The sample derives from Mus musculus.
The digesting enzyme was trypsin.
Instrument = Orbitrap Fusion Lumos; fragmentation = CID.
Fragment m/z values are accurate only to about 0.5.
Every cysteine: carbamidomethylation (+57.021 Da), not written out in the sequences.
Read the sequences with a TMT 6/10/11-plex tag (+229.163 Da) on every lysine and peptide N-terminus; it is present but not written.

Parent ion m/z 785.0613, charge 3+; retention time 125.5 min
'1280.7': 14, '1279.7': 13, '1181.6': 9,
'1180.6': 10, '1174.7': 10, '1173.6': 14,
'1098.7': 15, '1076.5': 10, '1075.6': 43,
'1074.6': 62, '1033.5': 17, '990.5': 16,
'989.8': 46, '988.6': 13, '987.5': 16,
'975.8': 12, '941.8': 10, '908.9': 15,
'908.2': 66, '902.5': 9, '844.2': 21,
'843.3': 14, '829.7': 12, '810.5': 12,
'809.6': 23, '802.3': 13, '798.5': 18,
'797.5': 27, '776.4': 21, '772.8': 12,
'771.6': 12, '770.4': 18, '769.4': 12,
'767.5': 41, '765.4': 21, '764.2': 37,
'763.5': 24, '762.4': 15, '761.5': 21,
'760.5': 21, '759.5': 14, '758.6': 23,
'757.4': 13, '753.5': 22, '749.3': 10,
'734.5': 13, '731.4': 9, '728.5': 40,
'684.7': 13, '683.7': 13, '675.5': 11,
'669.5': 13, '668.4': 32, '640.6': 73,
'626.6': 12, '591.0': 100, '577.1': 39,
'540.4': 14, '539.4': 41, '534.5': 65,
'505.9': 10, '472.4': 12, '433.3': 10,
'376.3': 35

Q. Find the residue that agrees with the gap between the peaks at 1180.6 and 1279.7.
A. Gap: 99.1 | Match: valine (V) | Residue mass: 99.1

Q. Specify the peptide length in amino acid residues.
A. Peptide length = 16 residues.

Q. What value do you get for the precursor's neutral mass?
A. M = (m/z − 1.00728) × 3 = 2352.162 Da.

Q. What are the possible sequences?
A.
1. GHDLNEDGLVSW[+3.9949]EEYK - 90%

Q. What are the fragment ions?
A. y1 (376.3); b7++ (505.9); b8++ (534.5); y2 (539.4); y2 13C (540.4); b9++ (591.0); b10++ (640.6); y3 (668.4); y3 13C (669.5); y4 (797.5); b13++ (843.3); y13++ or b14++ (908.2); y5 (987.5); b15++ (989.8); y6 (1074.6); y6 13C (1075.6); y7 (1173.6); y7 13C (1174.7); b9 (1180.6); b9 13C (1181.6); b10 (1279.7)

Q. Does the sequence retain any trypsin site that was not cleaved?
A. None.